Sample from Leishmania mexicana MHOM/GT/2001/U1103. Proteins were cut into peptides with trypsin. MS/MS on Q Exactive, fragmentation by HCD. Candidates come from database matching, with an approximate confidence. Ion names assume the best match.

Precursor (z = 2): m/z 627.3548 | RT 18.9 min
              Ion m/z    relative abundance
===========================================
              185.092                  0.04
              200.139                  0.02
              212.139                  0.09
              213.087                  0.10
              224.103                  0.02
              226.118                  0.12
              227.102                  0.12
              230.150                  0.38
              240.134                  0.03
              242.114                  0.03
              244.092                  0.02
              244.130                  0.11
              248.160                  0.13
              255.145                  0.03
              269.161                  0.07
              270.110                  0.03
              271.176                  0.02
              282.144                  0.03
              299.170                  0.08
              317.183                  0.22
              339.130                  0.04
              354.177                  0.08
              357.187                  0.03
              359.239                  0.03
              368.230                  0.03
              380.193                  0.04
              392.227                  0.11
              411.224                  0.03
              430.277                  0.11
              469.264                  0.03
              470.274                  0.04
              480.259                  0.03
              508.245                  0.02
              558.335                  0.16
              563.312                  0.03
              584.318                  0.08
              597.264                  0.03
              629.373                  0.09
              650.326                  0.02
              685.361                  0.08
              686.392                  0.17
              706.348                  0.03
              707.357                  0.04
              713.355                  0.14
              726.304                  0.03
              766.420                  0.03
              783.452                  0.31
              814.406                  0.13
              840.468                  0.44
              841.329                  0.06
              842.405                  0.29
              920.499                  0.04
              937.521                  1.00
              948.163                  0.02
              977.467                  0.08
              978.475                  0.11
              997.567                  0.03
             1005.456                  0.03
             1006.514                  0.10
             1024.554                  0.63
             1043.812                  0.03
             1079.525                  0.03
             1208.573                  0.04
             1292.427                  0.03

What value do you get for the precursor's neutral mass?
1252.695 Da = 2 × (m/z − 1.00728).

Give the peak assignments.
359.239 y3; 430.277 y4; 558.335 y5; 629.373 y6; 686.392 y7; 783.452 y8; 392.227 y8++; 840.468 y9; 937.521 y10; 469.264 y10++; 1024.554 y11; 230.150 b2; 317.183 b3; 271.176 y2-NH3; 766.420 y8-NH3; 920.499 y10-NH3; 212.139 b2-H2O; 299.170 b3-H2O; 185.092 int. SP; 224.103 int. SPG-H2O; 226.118 int. PGA; 242.114 int. SPG; 354.177 int. PGAQ; 380.193 int. PGPGA

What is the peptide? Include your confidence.
TKSPGPGAQAALR - 0.99
Probably mixed in: RAELNEEYTK, 2+, precursor 626.81. Ions: 248.160 y2; 357.187 b3; 411.224 y3; 470.274 b4; 584.318 b5; 713.355 b6; 842.405 b7; 1005.456 b8